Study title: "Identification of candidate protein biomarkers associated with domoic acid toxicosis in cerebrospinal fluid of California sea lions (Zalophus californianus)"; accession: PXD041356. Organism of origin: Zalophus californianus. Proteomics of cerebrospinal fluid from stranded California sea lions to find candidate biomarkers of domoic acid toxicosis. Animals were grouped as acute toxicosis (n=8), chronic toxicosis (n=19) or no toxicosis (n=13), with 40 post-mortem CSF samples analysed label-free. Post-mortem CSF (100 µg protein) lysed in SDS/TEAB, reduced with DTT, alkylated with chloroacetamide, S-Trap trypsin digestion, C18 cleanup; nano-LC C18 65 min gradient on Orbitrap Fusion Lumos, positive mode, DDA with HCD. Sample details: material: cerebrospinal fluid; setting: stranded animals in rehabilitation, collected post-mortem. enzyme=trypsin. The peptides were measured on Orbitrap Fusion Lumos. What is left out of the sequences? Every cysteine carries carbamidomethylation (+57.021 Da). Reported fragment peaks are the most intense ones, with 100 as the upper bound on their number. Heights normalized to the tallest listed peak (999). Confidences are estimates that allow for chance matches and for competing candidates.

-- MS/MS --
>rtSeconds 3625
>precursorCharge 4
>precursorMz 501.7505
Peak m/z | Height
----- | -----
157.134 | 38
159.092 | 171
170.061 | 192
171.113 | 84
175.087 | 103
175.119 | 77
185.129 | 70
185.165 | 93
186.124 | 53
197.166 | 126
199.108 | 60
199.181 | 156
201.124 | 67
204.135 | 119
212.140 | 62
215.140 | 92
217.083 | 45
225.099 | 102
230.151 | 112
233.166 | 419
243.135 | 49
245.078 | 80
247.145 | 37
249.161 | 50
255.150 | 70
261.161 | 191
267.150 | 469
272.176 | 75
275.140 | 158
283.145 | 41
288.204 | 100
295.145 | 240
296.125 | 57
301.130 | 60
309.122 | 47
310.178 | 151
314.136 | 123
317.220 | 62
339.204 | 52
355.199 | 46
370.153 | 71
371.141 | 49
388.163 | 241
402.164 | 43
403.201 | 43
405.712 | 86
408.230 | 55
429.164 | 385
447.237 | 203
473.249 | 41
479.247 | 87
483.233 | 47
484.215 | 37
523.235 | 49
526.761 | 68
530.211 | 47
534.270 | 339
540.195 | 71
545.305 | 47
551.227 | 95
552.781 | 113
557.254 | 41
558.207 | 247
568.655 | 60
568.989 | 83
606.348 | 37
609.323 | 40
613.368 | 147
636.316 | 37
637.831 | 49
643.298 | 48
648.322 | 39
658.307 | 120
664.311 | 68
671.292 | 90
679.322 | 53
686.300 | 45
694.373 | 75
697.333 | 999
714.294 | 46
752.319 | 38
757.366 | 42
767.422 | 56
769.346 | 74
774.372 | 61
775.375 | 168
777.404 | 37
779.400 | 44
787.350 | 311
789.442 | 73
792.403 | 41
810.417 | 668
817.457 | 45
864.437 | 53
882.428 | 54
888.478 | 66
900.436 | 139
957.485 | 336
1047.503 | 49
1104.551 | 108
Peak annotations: 310.178: y2, 447.237: y3, 534.270: y4, 697.333: y5, 810.417: y6, 405.712: y6^2+, 957.485: y7, 479.247: y7^2+, 1104.551: y8, 552.781: y8^2+, 609.323: y9^2+, 230.151: b2, 658.307: b6, 787.350: b7, 900.436: b8, 1047.503: b9, 679.322: y5-18, 792.403: y6-18, 212.140: b2-18, 769.346: b7-18, 882.428: b8-18, 296.125: int(PTD-18), 314.136: int(PTD), 370.153: int(YSH-18), 388.163: int(YSH), 408.230: int(LFF), 429.164: int(PTDD), 551.227: int(YSHY), 558.207: int(PTDDE), 671.292: int(PTDDEL)
Putative peptide: TKPTDDELFFIYSHYK (confidence 99%)
Elemental formula: C95H134N20O28
Error: +2.6 ppm
Share of listed intensity explained: 48%
Cleavages seen: 10 of 15
Residues whose order the peaks leave open: T1-K2, P3-D6, Y15-K16